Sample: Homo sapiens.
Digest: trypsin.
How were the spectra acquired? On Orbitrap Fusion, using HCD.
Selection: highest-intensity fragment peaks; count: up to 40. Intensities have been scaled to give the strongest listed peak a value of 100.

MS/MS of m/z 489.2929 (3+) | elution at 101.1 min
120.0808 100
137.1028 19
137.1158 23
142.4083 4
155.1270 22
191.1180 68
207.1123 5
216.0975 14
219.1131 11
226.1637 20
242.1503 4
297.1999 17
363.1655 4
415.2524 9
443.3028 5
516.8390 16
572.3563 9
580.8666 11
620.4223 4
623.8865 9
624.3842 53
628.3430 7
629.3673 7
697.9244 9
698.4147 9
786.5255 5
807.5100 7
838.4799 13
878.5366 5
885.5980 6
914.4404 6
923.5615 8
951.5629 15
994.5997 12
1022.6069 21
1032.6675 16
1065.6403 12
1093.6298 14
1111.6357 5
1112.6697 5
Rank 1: AFSQFVR[Label:13C(6)15N(4)]PLIAAK[Label:13C(6)15N(2)]
ID confidence: 99%
Error: -0.2 ppm
Intensity explained: 66%
Backbone bonds with an ion: 9 of 12
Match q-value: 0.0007
Organism: Homo sapiens
Observed mass: 1464.857 Da
Order taken from the database: A1-F2, P8-I10
Marked peaks: immonium F at 120.0808, y1-H2O at 137.1158, y1 at 155.1270, a2 at 191.1180, SQ internal at 216.0975, b2 at 219.1131, y2 at 226.1637, y3 at 297.1999, FSQ internal at 363.1655, y8^2 at 443.3028, y9^2 at 516.8390, y10-NH3^2 at 572.3563, y10^2 at 580.8666, y6 at 620.4223, y11^2 at 624.3842, y7 at 786.5255, y8 at 885.5980, y9 at 1032.6675